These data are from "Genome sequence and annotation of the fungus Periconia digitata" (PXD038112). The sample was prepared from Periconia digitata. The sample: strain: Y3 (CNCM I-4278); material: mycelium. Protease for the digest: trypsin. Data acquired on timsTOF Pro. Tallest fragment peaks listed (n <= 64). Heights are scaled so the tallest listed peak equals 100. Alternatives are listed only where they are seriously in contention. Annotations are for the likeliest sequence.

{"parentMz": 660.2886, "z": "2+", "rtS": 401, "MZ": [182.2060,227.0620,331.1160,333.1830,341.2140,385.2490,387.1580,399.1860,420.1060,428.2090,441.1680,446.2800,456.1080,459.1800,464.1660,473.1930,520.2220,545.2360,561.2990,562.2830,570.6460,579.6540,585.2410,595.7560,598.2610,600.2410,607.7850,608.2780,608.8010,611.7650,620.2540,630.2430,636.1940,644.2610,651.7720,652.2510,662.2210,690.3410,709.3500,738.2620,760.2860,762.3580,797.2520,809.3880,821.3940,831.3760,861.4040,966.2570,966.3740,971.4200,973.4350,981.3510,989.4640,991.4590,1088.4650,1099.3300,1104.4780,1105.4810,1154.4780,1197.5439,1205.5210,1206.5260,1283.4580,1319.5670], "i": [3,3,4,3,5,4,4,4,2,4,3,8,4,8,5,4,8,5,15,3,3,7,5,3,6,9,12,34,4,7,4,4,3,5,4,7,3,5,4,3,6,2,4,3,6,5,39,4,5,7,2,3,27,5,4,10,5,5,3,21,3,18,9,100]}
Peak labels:
m/z 333.18: y(3) +ASR
m/z 446.28: y(4) +I
m/z 561.30: y(5) +D
m/z 690.34: y(6) +E
m/z 861.40: y(8) +GN
m/z 989.46: y(9) +Q
m/z 1104.48: y(10) +D
m/z 1205.52: y(11) +T
m/z 459.18: b(4)
m/z 630.24: b(6) +GN
m/z 441.17: b(4)-H2O
m/z 651.77: precursor-NH3 2+
m/z 1319.57: precursor
m/z 1105.48: y(10) 13C
Best candidate: NTDQGNEDIASR (secure)
Modified residues: none
Calculated monoisotopic mass: 1318.5749 Da
Mass error: -9.3 ppm
Intensity explained: 43%
Backbone bonds with an ion: 8 of 11
Protein match: Protein-serine/threonine kinase (PDIGIT_LOCUS7136, A0A9W4UG50)
Organism: Periconia digitata
Observed mass: 1318.563 Da
Residues the ladder does not order: G5-N6, A10-R12